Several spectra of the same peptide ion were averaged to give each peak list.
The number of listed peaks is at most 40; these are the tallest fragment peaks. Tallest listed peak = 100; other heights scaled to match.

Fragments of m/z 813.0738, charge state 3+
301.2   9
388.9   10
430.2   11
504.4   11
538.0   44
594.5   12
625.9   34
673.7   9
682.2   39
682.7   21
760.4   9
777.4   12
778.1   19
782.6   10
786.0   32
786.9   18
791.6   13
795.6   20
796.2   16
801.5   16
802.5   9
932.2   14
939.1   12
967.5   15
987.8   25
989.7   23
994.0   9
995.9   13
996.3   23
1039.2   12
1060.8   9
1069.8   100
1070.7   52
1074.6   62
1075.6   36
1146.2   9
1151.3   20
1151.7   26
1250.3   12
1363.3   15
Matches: {"MNYSANTQIQVLPEGGETPIFK": "90%"}
Mods: none | Molecular formula: C108H169N27O35S | Calculated mass: 2436.1995 Da | Cleavages seen: 7 of 21
Matched peaks: y4 (504.4), y10++ (538.0), y11++ (594.5), b11++ (625.9), b12++ (682.2), y7 (791.6), b14++ (795.6), b18++ (967.5), y10 (1074.6), y10 iso1 (1075.6), b21++ (1146.2), b10 (1151.3)

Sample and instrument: Species of origin: Rattus norvegicus. The fragments were produced by CID. Fragment masses are of low resolution, good to about 0.5 m/z.